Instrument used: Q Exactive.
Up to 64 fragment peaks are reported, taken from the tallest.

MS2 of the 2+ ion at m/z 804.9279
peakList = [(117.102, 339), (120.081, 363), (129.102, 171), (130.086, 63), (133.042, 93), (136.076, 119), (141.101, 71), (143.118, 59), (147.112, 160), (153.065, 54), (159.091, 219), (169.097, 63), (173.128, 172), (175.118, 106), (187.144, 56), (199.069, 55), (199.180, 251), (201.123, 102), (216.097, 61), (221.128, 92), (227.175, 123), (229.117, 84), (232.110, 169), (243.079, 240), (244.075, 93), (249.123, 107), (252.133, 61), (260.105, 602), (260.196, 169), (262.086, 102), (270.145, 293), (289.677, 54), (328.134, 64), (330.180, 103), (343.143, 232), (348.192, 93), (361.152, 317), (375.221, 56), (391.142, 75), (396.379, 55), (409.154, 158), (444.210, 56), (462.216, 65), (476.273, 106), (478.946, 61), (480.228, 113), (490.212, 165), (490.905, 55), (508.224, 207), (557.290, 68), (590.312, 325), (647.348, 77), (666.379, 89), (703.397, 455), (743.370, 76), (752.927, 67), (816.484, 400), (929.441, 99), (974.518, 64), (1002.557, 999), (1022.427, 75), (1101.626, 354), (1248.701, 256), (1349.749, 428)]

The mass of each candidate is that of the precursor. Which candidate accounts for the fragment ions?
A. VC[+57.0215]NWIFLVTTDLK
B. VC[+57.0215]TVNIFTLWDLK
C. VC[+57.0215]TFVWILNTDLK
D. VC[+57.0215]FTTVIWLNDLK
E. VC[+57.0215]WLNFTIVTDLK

VC[+57.0215]TFVWILNTDLK (C). Matched b and y ions: 6 for A, 7 for B, 14 for C, 7 for D and 6 for E.

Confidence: 0.99
Annotation: F immonium = 120.081, y1-H2O = 129.102, y1-NH3 = 130.086, C(cam) immonium = 133.042, y1 = 147.112, W immonium = 159.091, int IL-CO = 199.180, int DL-CO = 201.123, int NT = 216.097, int TF-CO = 221.128, int IL = 227.175, int DL = 229.117, a2 = 232.110, int C[+57.0215]T-H2O = 244.075, int TF = 249.123, b2 = 260.105, y2 = 260.196, int C[+57.0215]T = 262.086, int TFV-H2O = 330.180, b3-H2O = 343.143, int TFV = 348.192, b3 = 361.152, y3 = 375.221, int C[+57.0215]TF-H2O = 391.142, int C[+57.0215]TF = 409.154, int LNTD = 444.210, y4 = 476.273, a4 = 480.228, b4-H2O = 490.212, b4 = 508.224, y5 = 590.312, y11-H2O++ = 666.379, y6 = 703.397, y7 = 816.484, y8 = 1002.557, y9 = 1101.626, y10 = 1248.701, y11 = 1349.749